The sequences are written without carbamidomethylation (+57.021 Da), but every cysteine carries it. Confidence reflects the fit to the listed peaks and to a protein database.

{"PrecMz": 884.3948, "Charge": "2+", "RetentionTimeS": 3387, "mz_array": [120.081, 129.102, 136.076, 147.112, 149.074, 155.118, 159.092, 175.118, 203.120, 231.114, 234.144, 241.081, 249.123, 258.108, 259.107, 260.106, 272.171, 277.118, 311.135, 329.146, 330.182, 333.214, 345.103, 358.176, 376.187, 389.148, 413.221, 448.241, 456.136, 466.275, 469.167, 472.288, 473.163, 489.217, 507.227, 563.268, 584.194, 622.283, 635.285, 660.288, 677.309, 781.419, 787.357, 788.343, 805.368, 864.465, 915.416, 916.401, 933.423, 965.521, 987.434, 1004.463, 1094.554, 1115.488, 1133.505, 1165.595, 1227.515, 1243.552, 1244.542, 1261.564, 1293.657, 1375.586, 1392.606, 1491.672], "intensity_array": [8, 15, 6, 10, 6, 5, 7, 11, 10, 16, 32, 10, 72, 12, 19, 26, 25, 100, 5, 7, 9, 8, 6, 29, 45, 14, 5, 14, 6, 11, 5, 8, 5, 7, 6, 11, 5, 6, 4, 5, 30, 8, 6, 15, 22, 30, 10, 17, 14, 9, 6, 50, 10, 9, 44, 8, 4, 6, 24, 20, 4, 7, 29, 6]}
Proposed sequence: EFVMQEAQQNDDVSK 99%
PTMs: none
Elemental formula: C73H114N20O29S
Theoretical neutral mass: 1766.7781 Da
Explained intensity: 81%
Order not fixed by the main ion series: E1-F2
Peak labels: b2 at 277.118, a2 at 249.123, y9 at 1004.463, b3 at 376.187, y10 at 1133.505, y2 at 234.144, y6 at 677.309, b3-H2O at 358.176, y12 at 1392.606, int MQ at 260.106, y11-NH3 at 1244.542, y7 at 805.368, y11 at 1261.564, b2-H2O at 259.107, y8-NH3 at 916.401, int VM at 231.114, y7-NH3 at 788.343, y1-H2O at 129.102, y8 at 933.423, y4 at 448.241, int MQE at 389.148, int QE at 258.108, y5 at 563.268, y8-H2O at 915.416, int VM-CO at 203.120, y1 at 147.112, y10-H2O at 1115.488, immonium F at 120.081, y3 at 333.214, int QEA at 329.146, y12-NH3 at 1375.586, b4-H2O at 489.217, y9-NH3 at 987.434, y11-H2O at 1243.552, y7-H2O at 787.357, int NDD at 345.103, y11-H2O(2+) at 622.283, b4 at 507.227, y13 at 1491.672, int QEA-H2O at 311.135, int QNDD at 473.163, y6-NH3 at 660.288, b5 at 635.285

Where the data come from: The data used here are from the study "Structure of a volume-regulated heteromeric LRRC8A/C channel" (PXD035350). Species in the dataset: Homo sapiens and Mus musculus. The protease here was trypsin. Recorded on Orbitrap Exploris 480.